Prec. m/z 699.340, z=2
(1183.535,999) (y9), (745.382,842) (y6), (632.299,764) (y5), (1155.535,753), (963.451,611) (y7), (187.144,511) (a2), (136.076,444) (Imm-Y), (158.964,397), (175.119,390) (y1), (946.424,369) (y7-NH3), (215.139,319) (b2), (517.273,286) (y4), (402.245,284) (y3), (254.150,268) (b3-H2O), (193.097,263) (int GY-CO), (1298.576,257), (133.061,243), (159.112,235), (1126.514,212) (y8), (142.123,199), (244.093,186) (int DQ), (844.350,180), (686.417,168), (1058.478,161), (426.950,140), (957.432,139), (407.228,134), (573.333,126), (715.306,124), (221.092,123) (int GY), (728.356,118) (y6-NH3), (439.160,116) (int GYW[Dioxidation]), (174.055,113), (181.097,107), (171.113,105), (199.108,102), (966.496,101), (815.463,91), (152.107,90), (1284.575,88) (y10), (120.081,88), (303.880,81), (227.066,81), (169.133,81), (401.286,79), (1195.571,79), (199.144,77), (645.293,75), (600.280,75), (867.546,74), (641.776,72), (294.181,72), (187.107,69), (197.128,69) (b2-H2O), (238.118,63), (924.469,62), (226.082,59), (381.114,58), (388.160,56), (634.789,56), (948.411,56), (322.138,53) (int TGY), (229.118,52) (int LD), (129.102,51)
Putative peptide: LTGYW[Dioxidation]LDDQVR (90%)
Mods: dioxidation on W5
Molecular formula: C62H92N16O21
Intensity explained: 58%
Source protein: Putative Copper resistance D domain protein (NCAV_1576, A0A2K5ASY5)
Protein's organism: Candidatus Nitrosocaldus
Measured neutral mass: 1396.665 Da

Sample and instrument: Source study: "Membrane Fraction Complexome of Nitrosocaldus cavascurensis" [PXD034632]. Source organism: Candidatus Nitrosocaldus cavascurensis. Sample conditions: material: cell membrane fraction; medium: freshwater medium with 1 mM ammonium chloride and 1 mM pyruvate; setting: bioreactor batch culture at 68 °C, pH 7.0; extract: n-dodecyl-beta-D-maltoside solubilized membrane proteins, blue-native PAGE gel bands. Proteins were proteolysed with trypsin. The mass spectrometer used for acquisition was Q Exactive HF. Peaks come from MaxQuant's processed lists, in which most multiply charged fragments are given as 1+.